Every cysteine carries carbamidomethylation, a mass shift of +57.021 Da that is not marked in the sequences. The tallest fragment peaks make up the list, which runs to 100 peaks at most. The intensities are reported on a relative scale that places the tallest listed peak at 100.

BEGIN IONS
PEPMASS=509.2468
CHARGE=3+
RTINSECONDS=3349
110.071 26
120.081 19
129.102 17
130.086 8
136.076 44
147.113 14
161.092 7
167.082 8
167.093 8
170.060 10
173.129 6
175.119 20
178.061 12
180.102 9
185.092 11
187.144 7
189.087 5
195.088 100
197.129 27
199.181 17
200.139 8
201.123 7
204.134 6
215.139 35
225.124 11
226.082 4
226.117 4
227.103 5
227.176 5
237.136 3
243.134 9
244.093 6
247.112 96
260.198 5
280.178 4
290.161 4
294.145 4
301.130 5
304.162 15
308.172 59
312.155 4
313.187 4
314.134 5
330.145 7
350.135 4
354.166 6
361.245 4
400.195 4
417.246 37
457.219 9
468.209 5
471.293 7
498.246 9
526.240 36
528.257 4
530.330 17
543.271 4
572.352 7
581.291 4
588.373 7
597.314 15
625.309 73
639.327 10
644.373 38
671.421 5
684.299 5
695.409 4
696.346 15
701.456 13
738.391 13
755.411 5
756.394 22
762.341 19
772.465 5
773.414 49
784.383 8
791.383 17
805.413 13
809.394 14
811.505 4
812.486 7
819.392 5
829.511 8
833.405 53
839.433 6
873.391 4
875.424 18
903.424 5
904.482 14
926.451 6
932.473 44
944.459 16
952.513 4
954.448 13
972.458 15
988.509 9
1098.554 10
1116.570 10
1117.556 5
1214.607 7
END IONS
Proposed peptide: GHIPGAYHVPSYPM, 99%
PTMs: none; Formula: C71H100N18O18S; Theoretical neutral mass: 1524.7184 Da; Explained intensity: 42%
Identified fragments: 110.071 = imm H, 136.076 = imm Y, 167.093 = a2+, 195.088 = b2+, 226.117 = int PGA, 247.112 = y2+, 280.178 = a3+, 290.161 = b3-H2O+, 308.172 = b3+, 400.195 = int YHV, 526.240 = int PGAYH, 625.309 = int PGAYHV, 696.346 = b7+, 805.413 = a8+, 833.405 = b8+, 904.482 = a9+, 932.473 = b9+, 1098.554 = b11-H2O+

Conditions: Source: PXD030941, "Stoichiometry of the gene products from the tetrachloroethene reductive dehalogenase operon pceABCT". The protease here was trypsin. Data were collected on Orbitrap Exploris 480.